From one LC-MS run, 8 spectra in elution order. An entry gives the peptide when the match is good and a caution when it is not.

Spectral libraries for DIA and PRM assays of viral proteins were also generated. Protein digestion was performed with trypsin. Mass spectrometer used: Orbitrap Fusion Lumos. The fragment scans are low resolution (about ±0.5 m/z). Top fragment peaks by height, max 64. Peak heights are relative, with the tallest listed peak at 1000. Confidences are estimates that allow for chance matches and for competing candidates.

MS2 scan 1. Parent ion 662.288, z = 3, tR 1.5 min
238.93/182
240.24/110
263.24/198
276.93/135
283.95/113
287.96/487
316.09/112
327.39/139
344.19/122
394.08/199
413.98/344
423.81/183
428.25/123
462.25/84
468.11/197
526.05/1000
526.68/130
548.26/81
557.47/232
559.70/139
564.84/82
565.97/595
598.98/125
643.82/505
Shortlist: no reliable match

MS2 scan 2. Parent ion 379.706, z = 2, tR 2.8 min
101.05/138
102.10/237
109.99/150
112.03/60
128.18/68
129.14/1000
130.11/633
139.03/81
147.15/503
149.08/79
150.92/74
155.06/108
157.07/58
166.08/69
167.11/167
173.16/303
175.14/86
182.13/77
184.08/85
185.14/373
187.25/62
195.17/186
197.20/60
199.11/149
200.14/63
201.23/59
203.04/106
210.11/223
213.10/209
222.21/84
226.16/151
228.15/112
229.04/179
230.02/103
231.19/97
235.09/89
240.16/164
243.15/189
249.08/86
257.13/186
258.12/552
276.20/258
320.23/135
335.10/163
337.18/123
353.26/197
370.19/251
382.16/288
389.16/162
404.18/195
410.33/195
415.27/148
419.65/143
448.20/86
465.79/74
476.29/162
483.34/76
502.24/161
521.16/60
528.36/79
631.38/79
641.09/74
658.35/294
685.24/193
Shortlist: no peptide assigned

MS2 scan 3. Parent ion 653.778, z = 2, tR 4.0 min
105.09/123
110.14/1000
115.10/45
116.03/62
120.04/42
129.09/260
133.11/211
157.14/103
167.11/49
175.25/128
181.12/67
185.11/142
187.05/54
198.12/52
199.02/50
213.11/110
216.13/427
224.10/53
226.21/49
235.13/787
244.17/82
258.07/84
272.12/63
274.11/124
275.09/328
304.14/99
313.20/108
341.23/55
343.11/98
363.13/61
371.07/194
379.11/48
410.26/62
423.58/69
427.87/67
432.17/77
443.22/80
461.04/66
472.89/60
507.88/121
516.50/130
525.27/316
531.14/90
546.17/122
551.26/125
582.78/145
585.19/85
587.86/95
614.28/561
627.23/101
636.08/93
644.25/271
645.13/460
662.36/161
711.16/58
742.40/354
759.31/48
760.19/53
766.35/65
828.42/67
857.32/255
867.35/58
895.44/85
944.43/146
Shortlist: not identified

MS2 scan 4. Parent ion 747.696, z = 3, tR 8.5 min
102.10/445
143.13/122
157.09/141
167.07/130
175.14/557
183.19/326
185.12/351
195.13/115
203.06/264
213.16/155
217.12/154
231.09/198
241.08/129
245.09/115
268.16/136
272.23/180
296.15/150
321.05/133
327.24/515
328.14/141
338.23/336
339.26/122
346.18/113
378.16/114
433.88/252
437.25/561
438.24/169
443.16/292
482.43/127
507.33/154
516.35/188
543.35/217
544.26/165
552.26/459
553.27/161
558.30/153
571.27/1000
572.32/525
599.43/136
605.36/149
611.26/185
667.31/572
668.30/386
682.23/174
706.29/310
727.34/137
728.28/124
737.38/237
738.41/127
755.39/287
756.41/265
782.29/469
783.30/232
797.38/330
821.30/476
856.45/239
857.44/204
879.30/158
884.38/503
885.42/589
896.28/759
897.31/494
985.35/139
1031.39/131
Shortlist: no confident match

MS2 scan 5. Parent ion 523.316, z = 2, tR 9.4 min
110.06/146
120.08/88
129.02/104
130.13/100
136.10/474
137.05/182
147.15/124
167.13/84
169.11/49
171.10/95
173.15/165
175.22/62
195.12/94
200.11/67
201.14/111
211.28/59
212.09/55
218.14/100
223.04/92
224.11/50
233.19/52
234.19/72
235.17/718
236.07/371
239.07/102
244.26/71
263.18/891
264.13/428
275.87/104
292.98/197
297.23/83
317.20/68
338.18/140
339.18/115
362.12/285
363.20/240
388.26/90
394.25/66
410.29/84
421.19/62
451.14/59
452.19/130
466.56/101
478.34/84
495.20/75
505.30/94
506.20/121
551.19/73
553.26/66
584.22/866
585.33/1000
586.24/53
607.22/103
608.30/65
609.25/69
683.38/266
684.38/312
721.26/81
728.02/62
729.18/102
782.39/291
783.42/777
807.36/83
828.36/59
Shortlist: unknown

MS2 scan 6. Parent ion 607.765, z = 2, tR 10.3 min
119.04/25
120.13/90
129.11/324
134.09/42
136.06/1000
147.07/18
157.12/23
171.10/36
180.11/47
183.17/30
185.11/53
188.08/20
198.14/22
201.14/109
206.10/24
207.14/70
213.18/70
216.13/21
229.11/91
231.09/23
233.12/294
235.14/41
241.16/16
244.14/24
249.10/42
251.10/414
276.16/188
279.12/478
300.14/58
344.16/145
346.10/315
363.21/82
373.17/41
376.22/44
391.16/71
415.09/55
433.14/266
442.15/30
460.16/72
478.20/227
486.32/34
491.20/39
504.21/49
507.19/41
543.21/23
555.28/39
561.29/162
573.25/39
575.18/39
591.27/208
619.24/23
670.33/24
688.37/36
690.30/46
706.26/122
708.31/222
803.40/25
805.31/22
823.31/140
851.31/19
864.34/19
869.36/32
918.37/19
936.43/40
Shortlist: unidentified

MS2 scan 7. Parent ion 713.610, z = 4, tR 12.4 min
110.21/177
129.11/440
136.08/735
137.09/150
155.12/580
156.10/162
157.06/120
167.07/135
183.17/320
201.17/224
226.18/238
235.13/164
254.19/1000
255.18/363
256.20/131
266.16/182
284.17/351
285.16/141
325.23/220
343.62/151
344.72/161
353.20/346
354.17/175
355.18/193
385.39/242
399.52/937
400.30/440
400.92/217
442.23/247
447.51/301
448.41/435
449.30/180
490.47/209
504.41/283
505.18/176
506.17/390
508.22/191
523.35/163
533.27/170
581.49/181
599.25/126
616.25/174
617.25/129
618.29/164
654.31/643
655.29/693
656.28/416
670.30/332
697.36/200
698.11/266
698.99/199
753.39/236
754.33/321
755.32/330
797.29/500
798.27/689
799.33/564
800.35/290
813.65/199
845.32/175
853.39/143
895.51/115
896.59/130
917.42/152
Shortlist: not identified

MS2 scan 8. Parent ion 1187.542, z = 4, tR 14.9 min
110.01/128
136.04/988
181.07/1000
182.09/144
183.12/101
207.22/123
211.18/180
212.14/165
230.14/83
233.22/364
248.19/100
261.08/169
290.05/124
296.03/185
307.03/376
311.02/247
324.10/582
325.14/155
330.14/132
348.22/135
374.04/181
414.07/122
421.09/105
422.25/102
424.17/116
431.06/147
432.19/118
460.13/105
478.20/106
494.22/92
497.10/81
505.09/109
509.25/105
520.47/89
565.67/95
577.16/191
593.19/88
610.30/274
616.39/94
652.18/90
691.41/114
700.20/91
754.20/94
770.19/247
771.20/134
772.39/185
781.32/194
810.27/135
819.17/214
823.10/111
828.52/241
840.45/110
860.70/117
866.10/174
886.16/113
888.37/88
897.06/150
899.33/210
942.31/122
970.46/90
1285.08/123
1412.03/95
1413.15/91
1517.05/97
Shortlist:
  YC(+57.02)PYSTQNLNEFTEHVDMQHPNVILNPLYVC(+57.02)AEC(+57.02)NFTTK (probable)
Intensity explained: 35%
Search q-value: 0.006
Explained peaks:
m/z 110.01: imm H
m/z 136.04: imm Y
m/z 230.14: y2-H2O+
m/z 248.19: y2+
m/z 296.03: a2+
m/z 307.03: b2-NH3+
m/z 324.10: b2+
m/z 421.09: b3+
m/z 478.20: y4-H2O+
m/z 565.67: y9++
m/z 610.30: y5+
m/z 754.20: b6-H2O+
m/z 770.19: y6+
m/z 771.20: y6+ M+1
m/z 772.39: b6+
m/z 899.33: y7+
m/z 970.46: y8+